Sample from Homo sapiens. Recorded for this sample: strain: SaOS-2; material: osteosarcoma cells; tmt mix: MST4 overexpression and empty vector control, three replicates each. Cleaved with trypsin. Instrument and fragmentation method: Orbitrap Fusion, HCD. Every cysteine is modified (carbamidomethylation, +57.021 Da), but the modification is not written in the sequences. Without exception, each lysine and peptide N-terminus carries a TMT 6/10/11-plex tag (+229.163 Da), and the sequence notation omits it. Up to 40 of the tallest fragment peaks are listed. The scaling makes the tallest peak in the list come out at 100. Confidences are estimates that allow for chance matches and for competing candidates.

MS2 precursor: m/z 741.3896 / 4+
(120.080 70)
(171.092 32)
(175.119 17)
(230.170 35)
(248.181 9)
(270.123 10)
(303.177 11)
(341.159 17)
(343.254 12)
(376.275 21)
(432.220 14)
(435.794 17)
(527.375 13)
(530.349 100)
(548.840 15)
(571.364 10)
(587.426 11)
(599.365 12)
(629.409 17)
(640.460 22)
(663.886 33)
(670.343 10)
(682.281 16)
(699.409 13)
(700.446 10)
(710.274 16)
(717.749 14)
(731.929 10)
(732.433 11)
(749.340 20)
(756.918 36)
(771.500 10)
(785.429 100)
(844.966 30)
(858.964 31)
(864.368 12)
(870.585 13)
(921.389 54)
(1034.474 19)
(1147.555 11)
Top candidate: KPSVPETEADGFVLLGDTTDEQR
Confidence in the match: 99%
Modifications: only the fixed ones
Monoisotopic mass: 2961.5337 Da
Precursor mass error: -1.5 ppm
Protein: UBAP1-MVB12-associated (UMA)-domain containing protein 1 (UMAD1, C9J7I0)
Location: 13-35
Organism: Homo sapiens
Neutral mass: 2961.529 Da
Annotated peaks:
(120.080 70) <imm. F>
(171.092 32) <?>
(175.119 17) <y1>
(230.170 35) <cleaved tag>
(248.181 9) <?>
(270.123 10) <?>
(303.177 11) <y2>
(341.159 17) <?>
(343.254 12) <?>
(376.275 21) <?>
(432.220 14) <y3>
(435.794 17) <b4^2+>
(527.375 13) <?>
(530.349 100) <?>
(548.840 15) <b6^2+>
(571.364 10) <?>
(587.426 11) <b1>
(599.365 12) <b7^2+>
(629.409 17) <?>
(640.460 22) <?>
(663.886 33) <b8^2+>
(670.343 10) <?>
(682.281 16) <?>
(699.409 13) <b9^2+>
(700.446 10) <?>
(710.274 16) <?>
(717.749 14) <?>
(731.929 10) <?>
(732.433 11) <?>
(749.340 20) <y6>
(756.918 36) <b10^2+>
(771.500 10) <?>
(785.429 100) <b11^2+>
(844.966 30) <?>
(858.964 31) <b12^2+>
(864.368 12) <y7>
(870.585 13) <b4>
(921.389 54) <y8>
(1034.474 19) <y9>
(1147.555 11) <y10>